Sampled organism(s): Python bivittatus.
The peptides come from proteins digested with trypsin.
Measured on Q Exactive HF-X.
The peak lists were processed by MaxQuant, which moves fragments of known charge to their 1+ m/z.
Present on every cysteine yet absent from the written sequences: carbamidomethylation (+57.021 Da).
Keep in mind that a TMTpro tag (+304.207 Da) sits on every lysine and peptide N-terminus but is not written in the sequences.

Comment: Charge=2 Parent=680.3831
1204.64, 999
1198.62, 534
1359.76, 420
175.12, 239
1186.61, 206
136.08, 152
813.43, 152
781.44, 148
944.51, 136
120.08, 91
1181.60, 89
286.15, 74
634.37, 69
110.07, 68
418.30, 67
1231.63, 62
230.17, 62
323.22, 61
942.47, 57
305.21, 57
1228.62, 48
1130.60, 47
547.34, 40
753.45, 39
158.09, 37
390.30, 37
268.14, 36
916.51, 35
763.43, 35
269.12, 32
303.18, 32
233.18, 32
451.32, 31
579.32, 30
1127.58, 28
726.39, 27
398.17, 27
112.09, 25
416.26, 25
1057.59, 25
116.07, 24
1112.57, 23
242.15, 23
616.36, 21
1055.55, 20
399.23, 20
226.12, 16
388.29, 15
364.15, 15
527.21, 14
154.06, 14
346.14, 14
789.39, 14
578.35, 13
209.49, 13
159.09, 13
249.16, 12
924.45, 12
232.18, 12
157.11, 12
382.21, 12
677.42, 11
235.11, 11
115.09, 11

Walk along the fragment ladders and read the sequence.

The precursor appears at m/z 680.3831 with charge 2+; its neutral mass is 1358.752 Da.

The y ladder begins at 19.018 (water plus a proton) and is read from the C-terminus:
y1 175.12: +156.10 = R
y2 303.18: +128.06 = Q
y3 416.26: +113.08 = L/I
y4 579.32: +163.06 = Y
y5 726.39: +147.07 = F
y6 813.43: +87.04 = S
y7 942.47: +129.04 = E
Gap from the last y ion to MH+: 417.29 = L/I with the terminal +304.21

b-ion series, N-terminus onward, starting at 1.007 (a proton):
b1 418.30: +417.29 = L/I with the terminal +304.21
b2 547.34: +129.04 = E
b3 634.37: +87.03 = S
b4 781.44: +147.07 = F
b5 944.51: +163.07 = Y
b6 1057.59: +113.08 = L/I
What remains between the final b ion and the whole peptide (MH+, less water)? 284.16 = possibly Q + R

The sequence assigned to this spectrum is LESFYIQR, and its computed mass is 1358.752 Da. Caveat: nothing in these steps tells L from I.

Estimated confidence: confident, 99%
Assignments: imm R-NH3 at 112.09 | imm F at 120.08 | imm Y at 136.08 | y1-H2O at 157.11 | y1-NH3 at 158.09 | y1 at 175.12 | y2-NH3 at 286.15 | y2 at 303.18 | tag ion at 305.21 | int. ESF-H2O at 346.14 | int. ESF at 364.15 | a1 at 390.30 | int. SFY at 398.17 | y3-NH3 at 399.23 | y3 at 416.26 | b1 at 418.30 | int. ESFY at 527.21 | b2 at 547.34 | y4 at 579.32 | b3-H2O at 616.36 | b3 at 634.37 | y5 at 726.39 | a4 at 753.45 | b4-H2O at 763.43 | b4 at 781.44 | y6 at 813.43 | a5 at 916.51 | y7-H2O at 924.45 | y7 at 942.47 | b5 at 944.51 | b6 at 1057.59 | parent at 1359.76